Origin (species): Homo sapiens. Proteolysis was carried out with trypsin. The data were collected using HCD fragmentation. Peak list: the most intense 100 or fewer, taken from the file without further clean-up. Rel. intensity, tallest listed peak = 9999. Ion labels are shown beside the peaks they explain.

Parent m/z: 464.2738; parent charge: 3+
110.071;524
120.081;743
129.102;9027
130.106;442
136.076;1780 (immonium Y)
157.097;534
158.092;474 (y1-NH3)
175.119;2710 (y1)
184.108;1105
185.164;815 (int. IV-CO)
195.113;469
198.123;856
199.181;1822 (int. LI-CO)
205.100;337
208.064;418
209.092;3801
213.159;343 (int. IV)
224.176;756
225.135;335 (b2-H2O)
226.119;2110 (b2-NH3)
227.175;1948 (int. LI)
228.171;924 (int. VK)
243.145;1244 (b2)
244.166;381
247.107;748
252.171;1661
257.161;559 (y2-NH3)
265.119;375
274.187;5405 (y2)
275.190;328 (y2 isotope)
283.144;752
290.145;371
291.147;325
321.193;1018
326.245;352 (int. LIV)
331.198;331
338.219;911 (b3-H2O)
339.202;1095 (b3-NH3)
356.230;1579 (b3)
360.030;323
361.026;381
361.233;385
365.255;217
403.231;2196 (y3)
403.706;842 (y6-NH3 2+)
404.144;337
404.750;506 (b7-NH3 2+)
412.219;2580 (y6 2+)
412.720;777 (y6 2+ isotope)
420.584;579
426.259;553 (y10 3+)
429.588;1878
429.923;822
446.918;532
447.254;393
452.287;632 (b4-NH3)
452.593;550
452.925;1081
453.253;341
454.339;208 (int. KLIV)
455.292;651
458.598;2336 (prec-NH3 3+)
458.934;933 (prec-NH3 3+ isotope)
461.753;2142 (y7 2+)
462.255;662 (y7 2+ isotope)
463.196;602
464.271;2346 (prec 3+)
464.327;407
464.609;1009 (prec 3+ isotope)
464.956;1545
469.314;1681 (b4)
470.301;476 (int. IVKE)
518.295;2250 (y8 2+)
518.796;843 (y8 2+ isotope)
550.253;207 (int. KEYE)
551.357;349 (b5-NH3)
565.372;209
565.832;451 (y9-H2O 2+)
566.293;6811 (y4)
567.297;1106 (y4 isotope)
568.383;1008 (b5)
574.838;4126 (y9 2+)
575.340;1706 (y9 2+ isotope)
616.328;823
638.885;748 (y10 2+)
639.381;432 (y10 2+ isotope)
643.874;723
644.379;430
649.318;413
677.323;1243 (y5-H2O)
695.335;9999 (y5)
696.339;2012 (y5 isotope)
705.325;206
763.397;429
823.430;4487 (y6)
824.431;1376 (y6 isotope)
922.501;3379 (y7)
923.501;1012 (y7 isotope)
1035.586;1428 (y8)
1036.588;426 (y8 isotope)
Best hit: NKLIVKEYEVR
Match confidence: near certain
Could also be: none
Mods: none | Chemical formula: C63H107N17O18 | Theoretical neutral mass: 1389.7980 Da | Mass error: +1.1 ppm | Cleavages seen: 10 of 10 | Source protein: Testis-specific Y-encoded-like protein 1 (TSPYL1, Q9H0U9) | Taxon: Homo sapiens | Measured neutral mass: 1389.800 Da